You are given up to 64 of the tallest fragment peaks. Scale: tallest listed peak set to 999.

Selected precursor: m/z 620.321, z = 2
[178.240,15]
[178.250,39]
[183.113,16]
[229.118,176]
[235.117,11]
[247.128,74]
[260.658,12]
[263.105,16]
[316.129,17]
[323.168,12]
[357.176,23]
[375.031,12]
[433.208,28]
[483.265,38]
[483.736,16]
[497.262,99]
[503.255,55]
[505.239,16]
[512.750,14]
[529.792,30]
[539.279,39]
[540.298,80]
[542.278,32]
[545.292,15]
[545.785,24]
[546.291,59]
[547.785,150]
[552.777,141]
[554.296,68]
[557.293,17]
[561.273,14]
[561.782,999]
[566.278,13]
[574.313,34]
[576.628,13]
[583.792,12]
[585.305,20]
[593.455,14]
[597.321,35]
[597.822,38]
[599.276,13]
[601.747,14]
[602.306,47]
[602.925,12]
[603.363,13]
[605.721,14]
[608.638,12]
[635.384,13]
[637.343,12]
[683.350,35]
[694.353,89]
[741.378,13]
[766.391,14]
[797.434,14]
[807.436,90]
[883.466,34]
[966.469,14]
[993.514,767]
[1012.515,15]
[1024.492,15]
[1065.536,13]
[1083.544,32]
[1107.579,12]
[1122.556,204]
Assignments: y(2) +EV = 247.128 | y(3) +W = 433.208 | y(4) +L = 546.291 | y(5) +H = 683.350 | y(7) +SI = 883.466 | y(8) +E = 1012.515 | y(9) +A = 1083.544 | y(9)^2+ = 542.278 | b(4) = 357.176 | b(6) +SI = 557.293 | b(7) +H = 694.353 | b(8) +L = 807.436 | b(9) +W = 993.514 | b(9)^2+ = 497.262 | b(10) +E = 1122.556 | b(10)^2+ = 561.782 | y(2)-18 = 229.118 | y(9)-18 = 1065.536 | b(6)-18 = 539.279 | b(10)-18^2+ = 552.777 | internal WE = 316.129
Sequence: GVAESIHLWEV
Confidence: very strong, 99%
Mods: none
Monoisotopic mass: 1238.6295 Da
Matched intensity: 74%
From protein: WD repeat-containing protein 18 (WDR18, Q9BV38)
Location: 98-108
Taxon: Homo sapiens
Observed mass: 1238.627 Da
Order not shown by the fragments: G1-V2, S5-I6

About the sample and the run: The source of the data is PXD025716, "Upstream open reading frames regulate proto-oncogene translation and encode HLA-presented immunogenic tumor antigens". The sample analysed here came from Homo sapiens. Recorded for this sample: material: CD34-enriched hematopoietic progenitor cells from mobilized blood; clinical group: benign (no hematological malignancy); extract: HLA class I peptides (W6/32 immunoaffinity); method: nano-LC-MS/MS, Orbitrap Fusion Lumos, CID, positive. Take into account that no protease digestion was applied to these peptides. Peptides were fragmented with CID.